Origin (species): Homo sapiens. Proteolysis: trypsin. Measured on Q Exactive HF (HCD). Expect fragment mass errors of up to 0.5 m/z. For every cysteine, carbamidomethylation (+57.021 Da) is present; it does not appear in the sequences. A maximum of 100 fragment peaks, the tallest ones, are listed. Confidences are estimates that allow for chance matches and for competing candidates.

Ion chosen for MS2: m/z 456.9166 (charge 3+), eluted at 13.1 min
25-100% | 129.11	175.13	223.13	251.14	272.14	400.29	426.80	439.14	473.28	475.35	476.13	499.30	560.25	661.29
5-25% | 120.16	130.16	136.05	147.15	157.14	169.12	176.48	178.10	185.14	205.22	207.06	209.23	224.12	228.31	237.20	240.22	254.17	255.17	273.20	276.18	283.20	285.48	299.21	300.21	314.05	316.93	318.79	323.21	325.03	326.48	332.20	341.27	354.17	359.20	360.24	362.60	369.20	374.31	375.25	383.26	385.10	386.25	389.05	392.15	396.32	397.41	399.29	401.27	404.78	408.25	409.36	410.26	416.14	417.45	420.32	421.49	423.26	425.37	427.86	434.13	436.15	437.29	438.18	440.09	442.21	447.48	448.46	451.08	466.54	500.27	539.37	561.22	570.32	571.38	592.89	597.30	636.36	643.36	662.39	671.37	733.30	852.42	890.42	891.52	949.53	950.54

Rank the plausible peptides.
GSFKPSEHVKPR (prob. 0.99)

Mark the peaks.
175.13 y1, 254.17 y2-H2O, 255.17 y2-NH3, 272.14 y2, 383.26 y6^2 or y3-NH3, 400.29 y3, 401.27 y3 iso1, 426.80 y7^2, 475.35 y8^2, 499.30 y4, 539.37 y9^2, 636.36 y5, 733.30 b7, 852.42 y7, 949.53 y8

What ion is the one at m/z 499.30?
For m/z 499.30, the assignment is y4: the last 4 residues (VKPR), charge 1+.